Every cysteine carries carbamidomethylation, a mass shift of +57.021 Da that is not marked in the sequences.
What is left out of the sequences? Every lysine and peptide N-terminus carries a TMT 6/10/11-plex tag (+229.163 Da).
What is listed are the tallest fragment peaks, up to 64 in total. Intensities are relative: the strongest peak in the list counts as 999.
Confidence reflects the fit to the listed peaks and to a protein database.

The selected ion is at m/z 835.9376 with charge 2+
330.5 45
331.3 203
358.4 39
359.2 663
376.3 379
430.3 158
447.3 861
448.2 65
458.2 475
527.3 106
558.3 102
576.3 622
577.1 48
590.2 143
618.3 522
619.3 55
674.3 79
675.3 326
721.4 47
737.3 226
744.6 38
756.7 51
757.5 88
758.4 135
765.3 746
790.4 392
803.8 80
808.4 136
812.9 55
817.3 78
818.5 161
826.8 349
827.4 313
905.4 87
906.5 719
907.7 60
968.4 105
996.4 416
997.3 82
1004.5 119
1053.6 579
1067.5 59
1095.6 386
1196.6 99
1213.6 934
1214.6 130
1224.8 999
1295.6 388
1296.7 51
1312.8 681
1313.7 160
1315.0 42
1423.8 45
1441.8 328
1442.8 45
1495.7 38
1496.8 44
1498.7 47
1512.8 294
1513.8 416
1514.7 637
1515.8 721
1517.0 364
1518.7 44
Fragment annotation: y1 +K (376.3); y2 +A (447.3); y3 +E (576.3); y4 +V (675.3); y6 +AC (906.5); y7 +F (1053.6); y7++ (527.3); y8 +C (1213.6); y9 +V (1312.8); b1 +E (359.2); b2 +V (458.2); b3 +C (618.3); b4 +F (765.3); b6 +AC (996.4); b7 +V (1095.6); b8 +E (1224.8); b9 +A (1295.6); y1-H2O (358.4); y3-H2O (558.3); y5-H2O (817.3); a1 (331.3); a3 (590.2); a4 (737.3); a5 (808.4); a6 (968.4); a7 (1067.5); a2 or y2-NH3 (430.3); b5-H2O or y5-NH3 (818.5); y8-NH3 or a8 (1196.6); precursor-H2O++ (826.8); y2 13C (448.2); y3 13C (577.1); b3 13C (619.3); y6 13C (907.7); b6 13C (997.3); y8 13C (1214.6); b9 13C (1296.7); y9 13C (1313.7)
Potential peptides:
- EVCFACVEAK (confident, 99%)
Mods: only the fixed ones | Matched intensity: 73% | Backbone bonds with an ion: 8 of 9 | Source protein: Clathrin heavy chain (PAPYR_10260, A0ABQ8U846) | Taxon: Paratrimastix pyriformis | Residues whose order the peaks leave open: A5-C6

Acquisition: Source organism: Paratrimastix pyriformis. Recorded for this sample: material: cells; tmt channels: differential centrifugation subcellular fractions (LOPIT). The digestion used trypsin. Which instrument and fragmentation? Orbitrap Fusion and CID. Low-resolution MS/MS; allow 0.5 m/z on fragment masses.